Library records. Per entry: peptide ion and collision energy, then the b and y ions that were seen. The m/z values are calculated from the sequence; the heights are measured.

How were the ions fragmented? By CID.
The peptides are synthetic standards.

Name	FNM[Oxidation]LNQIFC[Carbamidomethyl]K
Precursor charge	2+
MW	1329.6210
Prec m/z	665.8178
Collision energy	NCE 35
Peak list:
262.119 14 = b2
307.143 31 = y2
348.181 1 = y5 2+
405.202 2 = y6 2+
409.154 24 = b3
454.212 100 = y3
461.744 1 = y7 2+
522.238 16 = b4
535.262 26 = y8 2+
567.296 39 = y4
592.284 22 = y9 2+
636.281 14 = b5
695.354 23 = y5
764.340 14 = b6
809.397 67 = y6
877.424 37 = b7
922.482 49 = y7
1024.492 19 = b8
1069.517 37 = y8
1183.560 3 = y9
1184.523 16 = b9
$$$$

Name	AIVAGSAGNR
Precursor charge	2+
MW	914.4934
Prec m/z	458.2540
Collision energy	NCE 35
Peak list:
175.119 42 = y1
185.128 47 = b2
252.630 8 = y5 2+
281.141 4 = y6 2+
284.197 84 = b3
289.162 9 = y2
346.183 41 = y3
355.234 78 = b4
366.193 64 = y8 2+
412.255 52 = b5
417.220 46 = y4
499.287 26 = b6
504.252 27 = y5
561.274 94 = y6
570.325 45 = b7
627.346 15 = b8
632.311 100 = y7
731.379 69 = y8
741.389 39 = b9
844.464 3 = y9
$$$$

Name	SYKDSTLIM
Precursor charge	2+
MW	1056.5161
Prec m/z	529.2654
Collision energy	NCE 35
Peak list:
150.058 4 = y1
251.103 6 = b2
263.142 29 = y2
291.132 1 = b5 2+
376.226 2 = y3
379.198 14 = b3
398.198 6 = b7 2+
404.218 1 = y7 2+
454.740 69 = b8 2+
477.274 3 = y4
494.225 2 = b4
564.306 1 = y5
581.257 3 = b5
679.333 3 = y6
682.304 4 = b6
795.388 87 = b7
807.428 21 = y7
908.472 100 = b8
970.491 1 = y8
$$$$

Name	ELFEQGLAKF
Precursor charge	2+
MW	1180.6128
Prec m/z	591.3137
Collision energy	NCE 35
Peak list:
166.086 3 = y1
243.134 10 = b2
268.166 1 = y5 2+
294.181 49 = y2
332.195 1 = y6 2+
365.218 36 = y3
390.202 5 = b3
396.716 2 = y7 2+
470.250 40 = y8 2+
478.302 8 = y4
508.774 57 = b9 2+
519.245 7 = b4
526.792 2 = y9 2+
535.324 43 = y5
647.304 10 = b5
663.382 29 = y6
704.325 2 = b6
792.425 29 = y7
817.409 25 = b7
888.446 100 = b8
939.493 38 = y8
1016.541 40 = b9
1052.578 1 = y9
$$$$

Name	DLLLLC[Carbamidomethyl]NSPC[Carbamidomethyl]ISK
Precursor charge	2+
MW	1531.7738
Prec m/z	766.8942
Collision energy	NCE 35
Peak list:
229.118 7 = b2
234.145 13 = y2
342.202 40 = b3
346.176 1 = y6 2+
347.229 4 = y3
403.197 1 = y7 2+
455.286 37 = b4
483.213 2 = y8 2+
507.260 5 = y4
539.755 2 = y9 2+
568.370 37 = b5
596.297 12 = y10 2+
604.312 75 = y5
652.839 34 = y11 2+
691.344 30 = y6
709.381 2 = y12 2+
728.401 19 = b6
805.387 32 = y7
842.444 9 = b7
929.476 43 = b8
965.418 100 = y8
1026.529 1 = b9
1078.502 68 = y9
1186.559 5 = b10
1191.586 25 = y10
1299.644 37 = b11
1304.670 2 = y11
1386.676 10 = b12
$$$$

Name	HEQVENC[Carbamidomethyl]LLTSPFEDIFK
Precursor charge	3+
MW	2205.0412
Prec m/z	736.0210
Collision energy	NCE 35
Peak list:
247.622 1 = b4 2+
267.109 1 = b2
294.181 7 = y2
312.143 2 = b5 2+
326.171 1 = y5 2+
369.164 4 = b6 2+
395.167 3 = b3
399.705 1 = y6 2+
407.265 3 = y3
448.232 20 = y7 2+
449.180 20 = b7 2+
491.748 18 = y8 2+
494.236 7 = b4
505.722 20 = b8 2+
522.292 5 = y4
542.271 8 = y9 2+
562.264 54 = b9 2+
598.814 17 = y10 2+
612.788 59 = b10 2+
623.278 12 = b5
651.335 7 = y5
655.356 4 = y11 2+
656.304 21 = b11 2+
704.830 7 = b12 2+
737.321 1 = b6
778.364 2 = b13 2+
792.392 3 = y13 2+
798.403 5 = y6
842.885 3 = b14 2+
895.456 100 = y7
897.352 30 = b7
900.399 5 = b15 2+
906.448 2 = y15 2+
956.941 15 = b16 2+
970.477 1 = y16 2+
982.488 50 = y8
1010.436 24 = b8
1030.475 15 = b17 2+
1083.536 44 = y9
1123.520 10 = b9
1196.620 15 = y10
1224.568 4 = b10
1309.704 1 = y11
1311.600 4 = b11
1408.653 1 = b12
1469.734 1 = y12
$$$$

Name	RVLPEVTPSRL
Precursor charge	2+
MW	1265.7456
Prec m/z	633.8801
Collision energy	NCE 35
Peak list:
256.177 5 = b2
287.171 1 = y5 2+
288.203 3 = y2
298.182 1 = b5 2+
369.261 25 = b3
375.235 1 = y3
398.240 3 = b7 2+
401.227 1 = y7 2+
449.753 8 = y8 2+
466.314 4 = b4
472.288 20 = y4
490.282 1 = b9 2+
506.295 4 = y9 2+
568.333 90 = b10 2+
573.336 15 = y5
595.356 100 = b5
672.404 81 = y6
694.425 34 = b6
795.472 92 = b7
801.446 4 = y7
892.525 1 = b8
898.499 54 = y8
979.557 13 = b9
1011.583 21 = y9
1110.652 29 = y10
1135.658 1 = b10
$$$$

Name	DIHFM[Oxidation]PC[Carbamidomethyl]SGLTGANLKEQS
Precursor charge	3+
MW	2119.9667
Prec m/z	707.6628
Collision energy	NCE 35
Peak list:
229.118 3 = b2
234.108 3 = y2
246.127 1 = y4 2+
257.126 1 = b4 2+
359.690 1 = y6 2+
363.151 5 = y3
366.177 4 = b3
379.171 1 = b6 2+
395.209 1 = y7 2+
423.719 3 = y8 2+
459.186 3 = b7 2+
474.243 23 = y9 2+
491.246 27 = y4
502.702 5 = b8 2+
513.246 3 = b4
530.785 1 = y10 2+
531.213 7 = b9 2+
559.296 3 = y11 2+
587.755 43 = b10 2+
604.330 17 = y5
638.278 95 = b11 2+
660.281 18 = b5
666.789 60 = b12 2+
682.827 11 = y13 2+
702.308 1 = b13 2+
718.373 21 = y6
731.354 7 = y14 2+
757.334 2 = b6
759.329 24 = b14 2+
789.410 16 = y7
815.871 100 = b15 2+
846.432 31 = y8
878.406 3 = y16 2+
879.919 68 = b16 2+
917.364 5 = b7
944.440 71 = b17 2+
946.935 4 = y17 2+
947.479 18 = y9
1003.477 2 = y18 2+
1004.396 4 = b8
1008.469 56 = b18 2+
1060.563 2 = y10
1061.418 9 = b9
1117.585 1 = y11
1174.502 17 = b10
1204.617 1 = y12
1275.550 6 = b11
1332.571 1 = b12
1403.608 1 = b13
1517.651 1 = b14
1630.735 1 = b15
$$$$